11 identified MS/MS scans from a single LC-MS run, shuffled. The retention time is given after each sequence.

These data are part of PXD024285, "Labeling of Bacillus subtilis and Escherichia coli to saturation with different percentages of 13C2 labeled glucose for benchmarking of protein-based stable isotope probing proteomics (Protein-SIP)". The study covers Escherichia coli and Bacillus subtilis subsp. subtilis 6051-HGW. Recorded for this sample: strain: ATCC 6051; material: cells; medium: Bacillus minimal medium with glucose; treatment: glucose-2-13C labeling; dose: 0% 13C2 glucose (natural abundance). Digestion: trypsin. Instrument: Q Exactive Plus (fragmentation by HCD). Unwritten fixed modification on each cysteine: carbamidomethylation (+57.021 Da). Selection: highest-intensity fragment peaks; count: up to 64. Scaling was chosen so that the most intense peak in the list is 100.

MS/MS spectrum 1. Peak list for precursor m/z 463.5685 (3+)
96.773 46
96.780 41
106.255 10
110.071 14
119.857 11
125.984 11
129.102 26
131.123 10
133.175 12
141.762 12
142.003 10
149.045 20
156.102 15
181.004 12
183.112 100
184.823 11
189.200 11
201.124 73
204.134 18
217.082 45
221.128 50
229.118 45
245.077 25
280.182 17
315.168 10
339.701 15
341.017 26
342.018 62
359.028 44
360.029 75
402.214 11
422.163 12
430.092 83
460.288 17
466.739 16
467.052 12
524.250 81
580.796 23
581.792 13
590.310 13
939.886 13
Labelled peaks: 129.102 y1-H2O+; 201.124 a2+; 204.134 y2+; 229.118 b2+; 280.182 y5++; 315.168 y3-NH3+; 402.214 y7++; 460.288 y4+; 466.739 y8++; 524.250 y9++; 580.796 y10++
Hits:
#1 EVIDEEDVKQGK 99%
tR = 42.0 min

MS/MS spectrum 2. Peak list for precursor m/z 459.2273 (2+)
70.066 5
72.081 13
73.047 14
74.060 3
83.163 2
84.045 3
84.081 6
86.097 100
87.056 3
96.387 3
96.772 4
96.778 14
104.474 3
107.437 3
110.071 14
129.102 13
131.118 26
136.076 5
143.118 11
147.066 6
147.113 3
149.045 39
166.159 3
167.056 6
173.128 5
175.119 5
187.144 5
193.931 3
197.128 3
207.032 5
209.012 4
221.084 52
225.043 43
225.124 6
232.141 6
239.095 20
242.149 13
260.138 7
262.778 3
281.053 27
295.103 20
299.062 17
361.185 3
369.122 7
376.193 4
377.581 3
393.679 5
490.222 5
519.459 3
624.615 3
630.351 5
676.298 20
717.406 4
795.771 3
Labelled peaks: 84.045 imm E-H2O; 86.097 imm L/I; 175.119 y1+; 225.124 b2-NH3+; 232.141 y2+; 242.149 b2+; 361.185 y3+; 393.679 y6-H2O++; 490.222 y4+; 676.298 y5+
Hits:
#1 LQWEEGR 98%
tR = 51.0 min

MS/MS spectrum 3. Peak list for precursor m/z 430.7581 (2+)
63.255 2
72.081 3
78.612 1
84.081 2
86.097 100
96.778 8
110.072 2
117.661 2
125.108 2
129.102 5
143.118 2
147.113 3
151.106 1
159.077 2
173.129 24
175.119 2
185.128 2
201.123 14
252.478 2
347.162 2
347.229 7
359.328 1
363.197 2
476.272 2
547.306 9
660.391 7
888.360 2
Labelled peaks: 84.081 imm K-NH3; 86.097 imm L/I; 129.102 y1-H2O+; 147.113 y1+; 173.129 a2+; 185.128 internal-LA; 201.123 b2+; 347.229 y3+; 476.272 y4+; 547.306 y5+; 660.391 y6+
Hits:
#1 LSLAESIK 99%
tR = 60.5 min

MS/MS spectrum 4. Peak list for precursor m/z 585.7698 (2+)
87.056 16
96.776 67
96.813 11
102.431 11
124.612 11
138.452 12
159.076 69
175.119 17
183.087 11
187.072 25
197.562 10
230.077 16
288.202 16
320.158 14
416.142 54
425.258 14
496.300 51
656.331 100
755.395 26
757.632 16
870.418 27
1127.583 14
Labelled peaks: 87.056 imm N; 159.076 a2+; 175.119 y1+; 187.072 b2+; 230.077 internal-ND; 288.202 y2+; 320.158 y5-NH3++; 416.142 b4+; 425.258 y3+; 496.300 y4+; 656.331 y5+; 755.395 y6+; 870.418 y7+
Hits:
#1 DANDVCAHIR 99%
tR = 42.3 min

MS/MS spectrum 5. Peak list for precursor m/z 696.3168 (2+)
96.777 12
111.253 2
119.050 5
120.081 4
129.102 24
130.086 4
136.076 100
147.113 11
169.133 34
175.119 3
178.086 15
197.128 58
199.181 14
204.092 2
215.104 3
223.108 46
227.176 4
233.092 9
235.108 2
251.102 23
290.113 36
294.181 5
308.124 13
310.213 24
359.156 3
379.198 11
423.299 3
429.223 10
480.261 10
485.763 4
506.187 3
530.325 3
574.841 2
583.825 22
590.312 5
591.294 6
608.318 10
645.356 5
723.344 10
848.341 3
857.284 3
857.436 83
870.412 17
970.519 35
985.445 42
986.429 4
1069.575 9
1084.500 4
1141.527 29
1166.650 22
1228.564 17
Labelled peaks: 120.081 imm F; 129.102 y1-H2O+; 130.086 y1-NH3+; 136.076 imm Y; 147.113 y1+; 215.104 internal-VD; 223.108 a2+; 233.092 b2-H2O+; 251.102 b2+; 290.113 b3-H2O+; 294.181 y2+; 308.124 b3+; 359.156 internal-SGVD; 480.261 y3+; 506.187 internal-DFDQ; 590.312 y4-H2O+; 591.294 y4-NH3+; 608.318 y4+; 723.344 y5+; 870.412 y6+; 985.445 y7+; 1084.500 y8+; 1141.527 y9+; 1228.564 y10+
Hits:
#1 YSGVDFDQWFK 99%
tR = 99.2 min

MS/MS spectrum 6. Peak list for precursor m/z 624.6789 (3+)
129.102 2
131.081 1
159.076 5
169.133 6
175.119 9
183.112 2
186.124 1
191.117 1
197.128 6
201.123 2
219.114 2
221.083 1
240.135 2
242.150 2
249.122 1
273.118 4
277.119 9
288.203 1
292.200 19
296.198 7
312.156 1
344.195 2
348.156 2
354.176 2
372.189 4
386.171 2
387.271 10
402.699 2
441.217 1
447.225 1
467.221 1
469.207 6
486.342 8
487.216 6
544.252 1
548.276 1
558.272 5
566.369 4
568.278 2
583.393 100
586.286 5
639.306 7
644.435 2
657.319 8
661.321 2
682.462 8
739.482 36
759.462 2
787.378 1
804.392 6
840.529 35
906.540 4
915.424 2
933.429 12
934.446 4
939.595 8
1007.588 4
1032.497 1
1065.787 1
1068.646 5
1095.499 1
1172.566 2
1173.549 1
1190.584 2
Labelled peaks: 131.081 a2+; 159.076 b2+; 169.133 internal-VP-CO; 175.119 y1+; 183.112 internal-VT-H2O; 191.117 internal-AF-CO; 197.128 internal-VP; 201.123 internal-VT; 219.114 internal-AF; 249.122 internal-FE-CO; 273.118 b4+; 277.119 internal-FE; 288.203 y2+; 292.200 y5++; 296.198 internal-VPV; 344.195 a5+; 348.156 internal-AFE; 354.176 b5-H2O+; 372.189 b5+; 387.271 y3+; 447.225 internal-VAFE; 469.207 b6-H2O+; 486.342 y4+; 487.216 b6+; 566.369 y5-NH3+; 568.278 b7-H2O+; 583.393 y5+; 586.286 b7+; 639.306 b8-H2O+; 657.319 b8+; 682.462 y6+; 739.482 y7+; 804.392 b9+; 840.529 y8+; 915.424 b10-H2O+; 933.429 b10+; 939.595 y9+; 1032.497 b11+; 1068.646 y10+; 1172.566 b13-H2O+; 1190.584 b13+
Hits:
#1 TGGGVDVAFEVTGVPVVLR 99%
tR = 104.4 min

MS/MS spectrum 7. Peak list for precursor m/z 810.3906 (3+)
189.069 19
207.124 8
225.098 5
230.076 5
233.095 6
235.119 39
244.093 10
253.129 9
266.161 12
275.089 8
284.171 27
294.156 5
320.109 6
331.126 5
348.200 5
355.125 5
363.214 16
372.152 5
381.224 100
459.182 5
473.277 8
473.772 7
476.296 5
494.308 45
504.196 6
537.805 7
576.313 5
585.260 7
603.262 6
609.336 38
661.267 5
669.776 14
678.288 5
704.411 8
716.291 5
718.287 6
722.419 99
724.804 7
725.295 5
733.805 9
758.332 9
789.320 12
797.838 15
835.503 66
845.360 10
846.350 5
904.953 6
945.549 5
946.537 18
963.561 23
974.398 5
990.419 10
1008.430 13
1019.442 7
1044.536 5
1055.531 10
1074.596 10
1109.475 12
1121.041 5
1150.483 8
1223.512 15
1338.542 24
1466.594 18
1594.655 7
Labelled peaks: 189.069 b2+; 207.124 internal-PH-CO; 225.098 internal-HS; 230.076 internal-ND; 233.095 internal-MT; 235.119 internal-PH; 244.093 internal-DQ; 266.161 y2-H2O+; 284.171 y2+; 320.109 b3+; 331.126 internal-TND; 348.200 internal-LPH; 363.214 y3-H2O+; 372.152 internal-DQQ; 381.224 y3+; 459.182 internal-TNDQ; 473.277 y8-H2O++; 473.772 y8-NH3++; 476.296 y4-H2O+; 494.308 y4+; 504.196 b5-H2O+; 537.805 y9-NH3++; 603.262 b6-H2O+; 609.336 y5+; 661.267 b12-NH3++; 669.776 b12++; 704.411 y6-H2O+; 722.419 y6+; 724.804 b13-H2O++; 725.295 b13-NH3++; 733.805 b13++; 758.332 b7+; 789.320 b14-NH3++; 797.838 b14++; 835.503 y7+; 845.360 b8+; 904.953 y15++; 945.549 y8-H2O+; 946.537 y8-NH3+; 963.561 y8+; 990.419 b9-H2O+; 1008.430 b9+; 1055.531 y18++; 1074.596 y9-NH3+; 1109.475 b10+; 1121.041 y19++; 1223.512 b11+; 1338.542 b12+; 1466.594 b13+; 1594.655 b14+
Hits:
#1 GMMTTVHSYTNDQQILDLPHK 99%
tR = 71.5 min

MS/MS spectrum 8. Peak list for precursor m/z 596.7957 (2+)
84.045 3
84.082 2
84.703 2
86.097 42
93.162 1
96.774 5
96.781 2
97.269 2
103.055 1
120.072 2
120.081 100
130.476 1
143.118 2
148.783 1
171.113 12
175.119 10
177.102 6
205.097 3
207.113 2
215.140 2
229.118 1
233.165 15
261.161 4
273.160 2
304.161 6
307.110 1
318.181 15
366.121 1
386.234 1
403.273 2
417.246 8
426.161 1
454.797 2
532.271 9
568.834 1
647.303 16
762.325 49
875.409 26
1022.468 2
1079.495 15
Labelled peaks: 84.045 imm E-H2O; 86.097 imm L/I; 120.081 imm F; 143.118 a2+; 171.113 b2+; 175.119 y1+; 177.102 internal-GF-CO; 205.097 internal-GF; 229.118 internal-LD; 233.165 internal-FL-CO; 261.161 internal-FL; 304.161 y2+; 318.181 b3+; 417.246 y3+; 532.271 y4+; 647.303 y5+; 762.325 y6+; 875.409 y7+; 1022.468 y8+; 1079.495 y9+
Hits:
#1 LGFLDDDIER 99%
tR = 83.2 min

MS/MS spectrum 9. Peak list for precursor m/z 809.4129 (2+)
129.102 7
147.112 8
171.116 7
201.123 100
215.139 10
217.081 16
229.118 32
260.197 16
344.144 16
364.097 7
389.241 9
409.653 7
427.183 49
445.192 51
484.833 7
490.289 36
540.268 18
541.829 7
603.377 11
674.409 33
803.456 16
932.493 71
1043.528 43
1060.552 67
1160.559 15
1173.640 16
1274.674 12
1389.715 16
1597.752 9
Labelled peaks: 129.102 y1-H2O+; 147.112 y1+; 201.123 a2+; 215.139 internal-TL; 217.081 internal-DT; 229.118 b2+; 260.197 y2+; 344.144 b3+; 389.241 y3+; 427.183 b4-H2O+; 445.192 b4+; 490.289 y4+; 540.268 b5-H2O+; 603.377 y5+; 674.409 y6+; 803.456 y7+; 932.493 y8+; 1043.528 y9-NH3+; 1060.552 y9+; 1173.640 y10+; 1274.674 y11+; 1389.715 y12+
Hits:
#1 DIDTLQEEAITEIK 99%
tR = 91.4 min

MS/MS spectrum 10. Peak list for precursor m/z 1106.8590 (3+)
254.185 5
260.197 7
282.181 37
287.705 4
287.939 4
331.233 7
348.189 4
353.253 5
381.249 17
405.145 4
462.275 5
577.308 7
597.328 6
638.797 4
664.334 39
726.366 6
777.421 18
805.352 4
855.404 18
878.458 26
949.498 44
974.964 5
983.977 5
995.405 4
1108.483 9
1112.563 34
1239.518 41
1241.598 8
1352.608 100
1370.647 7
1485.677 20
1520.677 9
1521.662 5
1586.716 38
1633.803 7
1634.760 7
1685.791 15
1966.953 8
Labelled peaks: 260.197 y2+; 282.181 internal-IPA; 331.233 y3+; 381.249 internal-PAIV; 405.145 internal-SDMA; 462.275 y4+; 577.308 y5+; 664.334 y6+; 777.421 y7+; 878.458 y8+; 949.498 y9+; 974.964 b18++; 983.977 y18++; 995.405 b9+; 1108.483 b10+; 1112.563 y10+; 1239.518 b11+; 1241.598 y11+; 1352.608 b12+; 1370.647 y12+; 1485.677 y13+; 1520.677 b14+; 1521.662 b28-NH3++; 1586.716 y14+; 1633.803 b15+; 1685.791 y15+; 1966.953 y18+
Hits:
#1 AKYEDGDTDLMIPAIVTDEEYATISDMAIK 99%
tR = 115.5 min

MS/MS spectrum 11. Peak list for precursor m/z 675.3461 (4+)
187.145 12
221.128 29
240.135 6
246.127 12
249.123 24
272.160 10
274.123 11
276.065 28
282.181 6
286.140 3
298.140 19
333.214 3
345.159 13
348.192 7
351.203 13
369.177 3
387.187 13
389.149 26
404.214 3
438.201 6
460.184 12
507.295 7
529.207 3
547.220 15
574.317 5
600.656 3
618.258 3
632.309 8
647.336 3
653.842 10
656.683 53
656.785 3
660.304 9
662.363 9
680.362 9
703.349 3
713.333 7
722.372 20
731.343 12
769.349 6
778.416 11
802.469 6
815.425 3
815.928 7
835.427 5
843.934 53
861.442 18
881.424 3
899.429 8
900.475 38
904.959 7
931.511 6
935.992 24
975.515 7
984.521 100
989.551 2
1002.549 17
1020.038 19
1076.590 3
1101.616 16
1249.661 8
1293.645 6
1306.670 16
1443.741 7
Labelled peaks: 240.135 internal-APA; 246.127 internal-CL-CO; 272.160 b3+; 274.123 internal-CL; 276.065 internal-DC; 282.181 internal-LAP; 286.140 internal-GID; 345.159 internal-CLA; 351.203 y3+; 369.177 b4-H2O+; 387.187 b4+; 389.149 internal-IDC; 460.184 internal-DCLA; 529.207 b5-H2O+; 547.220 b5+; 600.656 y17+++; 632.309 a6+; 653.842 y12++; 656.683 y19+++; 660.304 b6+; 680.362 y20+++; 703.349 a7+; 713.333 b7-H2O+; 722.372 y13++; 731.343 b7+; 815.425 y15++; 815.928 y15++ 13C; 835.427 y16-NH3++; 843.934 y16++; 861.442 y8+; 881.424 b9-H2O+; 899.429 b9+; 900.475 y17++; 935.992 y18++; 975.515 y19-H2O++; 984.521 y19++; 989.551 y9+; 1020.038 y20++; 1076.590 y21++; 1249.661 y11+; 1306.670 y12+; 1443.741 y13+
Hits:
#1 TGIDCLAPALGSVHGPYKGEPNLGFK 99%
tR = 83.6 min